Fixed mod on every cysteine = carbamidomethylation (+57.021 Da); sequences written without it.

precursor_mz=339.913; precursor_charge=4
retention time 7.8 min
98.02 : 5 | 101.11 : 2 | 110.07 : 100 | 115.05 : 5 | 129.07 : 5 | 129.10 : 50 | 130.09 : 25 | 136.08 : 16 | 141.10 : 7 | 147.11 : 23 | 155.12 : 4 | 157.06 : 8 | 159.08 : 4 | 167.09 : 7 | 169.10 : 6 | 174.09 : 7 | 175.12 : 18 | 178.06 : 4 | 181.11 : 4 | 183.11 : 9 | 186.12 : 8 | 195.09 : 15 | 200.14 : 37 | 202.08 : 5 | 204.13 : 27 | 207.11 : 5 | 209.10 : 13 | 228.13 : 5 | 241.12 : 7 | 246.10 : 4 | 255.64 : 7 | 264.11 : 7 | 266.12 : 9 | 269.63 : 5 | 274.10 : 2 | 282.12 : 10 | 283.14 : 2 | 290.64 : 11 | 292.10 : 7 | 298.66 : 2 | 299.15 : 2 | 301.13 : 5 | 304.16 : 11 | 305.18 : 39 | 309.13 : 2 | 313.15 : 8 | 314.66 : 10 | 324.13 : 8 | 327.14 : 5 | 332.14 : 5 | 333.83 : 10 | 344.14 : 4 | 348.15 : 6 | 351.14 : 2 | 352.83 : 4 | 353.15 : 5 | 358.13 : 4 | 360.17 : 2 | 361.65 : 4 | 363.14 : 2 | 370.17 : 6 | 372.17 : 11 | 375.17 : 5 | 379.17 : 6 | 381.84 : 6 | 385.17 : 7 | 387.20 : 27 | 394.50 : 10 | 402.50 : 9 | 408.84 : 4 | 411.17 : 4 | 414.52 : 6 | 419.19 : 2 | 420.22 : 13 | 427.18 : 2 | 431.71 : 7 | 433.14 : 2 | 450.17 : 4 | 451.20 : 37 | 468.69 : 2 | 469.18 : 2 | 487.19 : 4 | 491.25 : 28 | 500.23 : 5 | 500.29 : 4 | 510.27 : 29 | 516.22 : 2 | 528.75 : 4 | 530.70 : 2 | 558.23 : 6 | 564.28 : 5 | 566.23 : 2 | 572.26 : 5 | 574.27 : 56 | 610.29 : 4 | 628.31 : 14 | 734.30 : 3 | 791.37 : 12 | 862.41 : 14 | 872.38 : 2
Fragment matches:
m/z 110.07: imm(H)
m/z 129.10: y1-H2O
m/z 305.18: y3
m/z 491.25: y5
m/z 204.13: y2
m/z 130.09: y1-NH3
m/z 147.11: y1
m/z 136.08: imm(Y)
m/z 628.31: y6
m/z 862.41: y8
m/z 791.37: y7
m/z 372.17: int HAY
m/z 333.83: y9³⁺
m/z 314.66: y6²⁺
m/z 282.12: int SGH
m/z 266.12: int GHA
m/z 186.12: a2
m/z 324.13: int HAD
m/z 313.15: b9³⁺
m/z 264.11: int SGH-H2O
m/z 431.71: y8²⁺
m/z 385.17: b11³⁺
m/z 381.84: y11³⁺
m/z 572.26: y11²⁺
m/z 487.19: int YHAD
m/z 528.75: y10²⁺
m/z 610.29: y6-H2O
m/z 352.83: y10³⁺
m/z 101.11: imm(K)
m/z 283.14: b3-H2O
First choice: VNSGHAYHADTGK (confidence 0.99)
Chemical formula: C57H85N19O20
Monoisotopic mass: 1355.6218 Da
Bonds covered: 11 of 12
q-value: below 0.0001
From protein: EP protein (Q6UQ16)
Protein positions: 134-146
Measured neutral mass: 1355.623 Da
Stretches of unproven order: V1-N2

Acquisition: The sample was sourced from Mytilus edulis. Sample conditions: material: digestive gland mitochondria; extract: phosphoprotein enrichment; treatment: normoxic control. The peptides come from proteins digested with trypsin. Data acquired on Q Exactive.